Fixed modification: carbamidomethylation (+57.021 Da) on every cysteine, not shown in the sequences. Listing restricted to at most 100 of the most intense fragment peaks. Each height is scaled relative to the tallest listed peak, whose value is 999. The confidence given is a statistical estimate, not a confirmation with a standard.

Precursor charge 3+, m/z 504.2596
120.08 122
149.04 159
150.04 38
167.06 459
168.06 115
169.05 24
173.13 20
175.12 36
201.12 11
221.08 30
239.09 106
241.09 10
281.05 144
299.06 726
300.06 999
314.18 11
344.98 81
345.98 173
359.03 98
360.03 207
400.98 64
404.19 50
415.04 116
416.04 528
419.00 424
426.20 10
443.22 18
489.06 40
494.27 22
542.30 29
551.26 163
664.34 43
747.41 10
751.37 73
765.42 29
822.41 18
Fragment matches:
* 551.26 = y4
* 120.08 = Imm-F
* 751.37 = y6
* 404.19 = y3
* 664.34 = y5
* 175.12 = y1
* 542.30 = b5
* 822.41 = y7
* 443.22 = b4
* 314.18 = b3
* 426.20 = b4-NH3
Peptide matches:
  AAK(carb)EVFASLFNDR | very weak, 25%
  (carb)-AAKEVFASLFNDR | very weak, 15%
Precursor neutral mass: 1509.757 Da

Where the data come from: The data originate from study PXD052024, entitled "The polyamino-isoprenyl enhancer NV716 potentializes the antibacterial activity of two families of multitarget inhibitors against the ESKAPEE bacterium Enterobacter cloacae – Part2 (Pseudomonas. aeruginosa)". The sample originates from Pseudomonas aeruginosa BWHPSA046. Recorded for this sample: strain: PAO1; material: total cell lysate; extract: streptavidin enrichment of desthiobiotin-clicked proteins. Proteolysis: trypsin. Source instrument: Q Exactive Plus. The peak lists were processed by MaxQuant, which moves fragments of known charge to their 1+ m/z.